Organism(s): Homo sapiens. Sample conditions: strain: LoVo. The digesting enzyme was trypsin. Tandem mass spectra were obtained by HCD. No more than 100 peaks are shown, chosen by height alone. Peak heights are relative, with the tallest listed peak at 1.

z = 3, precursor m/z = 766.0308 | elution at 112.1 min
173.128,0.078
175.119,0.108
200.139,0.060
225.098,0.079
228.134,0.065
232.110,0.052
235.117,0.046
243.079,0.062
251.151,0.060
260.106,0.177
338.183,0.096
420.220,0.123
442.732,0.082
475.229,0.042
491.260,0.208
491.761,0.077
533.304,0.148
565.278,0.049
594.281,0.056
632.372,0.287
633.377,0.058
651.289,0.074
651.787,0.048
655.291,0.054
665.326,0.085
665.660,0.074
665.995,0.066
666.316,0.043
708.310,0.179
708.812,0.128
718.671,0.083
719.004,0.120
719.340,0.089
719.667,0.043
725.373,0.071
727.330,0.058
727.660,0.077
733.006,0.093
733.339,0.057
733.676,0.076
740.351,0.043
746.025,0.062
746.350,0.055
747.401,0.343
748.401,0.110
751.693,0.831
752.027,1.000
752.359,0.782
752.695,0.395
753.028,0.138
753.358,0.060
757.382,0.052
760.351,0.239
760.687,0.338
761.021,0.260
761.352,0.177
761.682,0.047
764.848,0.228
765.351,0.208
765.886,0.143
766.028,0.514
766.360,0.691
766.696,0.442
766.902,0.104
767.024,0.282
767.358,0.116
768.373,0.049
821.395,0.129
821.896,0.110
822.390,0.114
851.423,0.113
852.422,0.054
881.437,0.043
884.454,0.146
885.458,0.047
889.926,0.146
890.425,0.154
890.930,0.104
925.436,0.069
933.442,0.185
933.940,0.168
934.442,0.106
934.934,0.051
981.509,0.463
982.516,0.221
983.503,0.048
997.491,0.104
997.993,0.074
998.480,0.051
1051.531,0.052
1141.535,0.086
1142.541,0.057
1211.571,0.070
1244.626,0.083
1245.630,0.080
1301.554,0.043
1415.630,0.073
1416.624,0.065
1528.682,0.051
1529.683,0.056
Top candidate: [Carbamyl]-VC[Carbamidomethyl]KSHLLNC[Carbamidomethyl]C[Carbamidomethyl]PHDVLSGTR
Confidence: 95%
Modified residues: carbamylation on the N-terminus, carbamidomethylation on C2, carbamidomethylation on C9 and carbamidomethylation on C10
Matched intensity: 58%
Cleavages seen: 16 of 18
From protein: Putative RNA-binding protein Luc7-like 2 (LUC7L2, Q9Y383)
Neutral mass: 2295.071 Da
Residues whose order the peaks leave open: S16-T18
Labelled peaks:
| m/z | ion |
|---|---|
| 175.12 | y1 |
| 420.22 | y4 |
| 533.30 | y5 |
| 632.37 | y6 |
| 747.40 | y7 |
| 884.45 | y8 |
| 442.73 | y8++ |
| 981.51 | y9 |
| 491.26 | y9++ |
| 1141.54 | y10 |
| 1301.55 | y11 |
| 651.29 | y11++ |
| 1415.63 | y12 |
| 708.31 | y12++ |
| 1528.68 | y13 |
| 821.40 | y14++ |
| 889.93 | y15++ |
| 933.44 | y16++ |
| 997.49 | y17++ |
| 665.33 | y17+++ |
| 718.67 | y18+++ |
| 655.29 | b5 |
| 768.37 | b6 |
| 760.35 | prec-NH3+++ |
| 766.03 | prec+++ |
| 200.14 | LN-CO internal |
| 225.10 | SH internal |
| 228.13 | LN internal |
| 235.12 | PH internal |
| 251.15 | HL internal |
| 338.18 | SHL internal |
| 491.76 | y9++ isotope |
| 633.38 | y6 isotope |
| 651.79 | y11++ isotope |
| 665.66 | y17+++ isotope |
| 666.00 | y17+++ 2nd isotope |
| 708.81 | y12++ isotope |
| 719.00 | y18+++ isotope |
| 719.34 | y18+++ 2nd isotope |
| 748.40 | y7 isotope |
| 760.69 | prec-NH3+++ isotope |
| 761.02 | prec-NH3+++ 2nd isotope |
| 761.35 | prec-NH3+++ 3rd isotope |
| 766.36 | prec+++ isotope |
| 766.70 | prec+++ 2nd isotope |
| 767.02 | prec+++ 3rd isotope |
| 821.90 | y14++ isotope |
| 885.46 | y8 isotope |
| 890.43 | y15++ isotope |
| 890.93 | y15++ 2nd isotope |
| 933.94 | y16++ isotope |
| 934.44 | y16++ 2nd isotope |
| 982.52 | y9 isotope |
| 997.99 | y17++ isotope |
| 1142.54 | y10 isotope |
| 1416.62 | y12 isotope |
| 1529.68 | y13 isotope |